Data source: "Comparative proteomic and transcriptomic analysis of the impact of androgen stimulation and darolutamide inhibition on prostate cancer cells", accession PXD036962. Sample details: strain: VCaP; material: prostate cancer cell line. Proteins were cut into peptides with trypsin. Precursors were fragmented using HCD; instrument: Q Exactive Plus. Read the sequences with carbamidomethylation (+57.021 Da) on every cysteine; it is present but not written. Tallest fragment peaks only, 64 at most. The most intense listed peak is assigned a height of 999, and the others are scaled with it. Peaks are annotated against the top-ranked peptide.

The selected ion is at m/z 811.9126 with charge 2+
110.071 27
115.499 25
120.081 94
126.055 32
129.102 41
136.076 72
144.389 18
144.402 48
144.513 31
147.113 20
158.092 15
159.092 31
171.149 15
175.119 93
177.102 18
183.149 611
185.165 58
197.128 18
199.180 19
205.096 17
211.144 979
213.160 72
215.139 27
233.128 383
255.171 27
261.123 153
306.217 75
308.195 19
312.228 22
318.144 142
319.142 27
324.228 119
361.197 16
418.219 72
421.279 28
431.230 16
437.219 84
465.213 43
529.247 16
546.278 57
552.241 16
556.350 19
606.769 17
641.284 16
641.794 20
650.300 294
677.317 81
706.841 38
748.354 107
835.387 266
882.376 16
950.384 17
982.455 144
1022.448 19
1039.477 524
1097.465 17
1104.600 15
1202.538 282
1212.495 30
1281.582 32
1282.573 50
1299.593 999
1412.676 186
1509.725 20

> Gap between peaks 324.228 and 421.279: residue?
For a gap of 97.051, the match is proline (P), with residue mass 97.053.

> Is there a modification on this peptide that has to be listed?
No, none.

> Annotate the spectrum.
immonium F = 120.081; immonium Y = 136.076; y1-NH3+ = 158.092; immonium W = 159.092; y1+ = 175.119; int. GF-CO = 177.102; a2+ = 183.149; int. GF = 205.096; b2+ = 211.144; int. PY-CO = 233.128; int. PY = 261.123; b3-H2O+ = 306.217; int. PLP = 308.195; int. PYG = 318.144; b3+ = 324.228; y2+ = 361.197; y3+ = 418.219; b4+ = 421.279; int. LPYG = 431.230; int. PYGF = 465.213; y4-NH3+ = 529.247; y4+ = 546.278; int. PYGFS = 552.241; y11++ = 650.300; y5+ = 677.317; y12++ = 706.841; y6+ = 748.354; y7+ = 835.387; y8+ = 982.455; y9-NH3+ = 1022.448; y9+ = 1039.477; y10+ = 1202.538; y11-H2O+ = 1281.582; y11-NH3+ = 1282.573; y11+ = 1299.593; y12+ = 1412.676; y13+ = 1509.725

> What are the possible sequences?
LPLPYGFSAMQGWR (99%)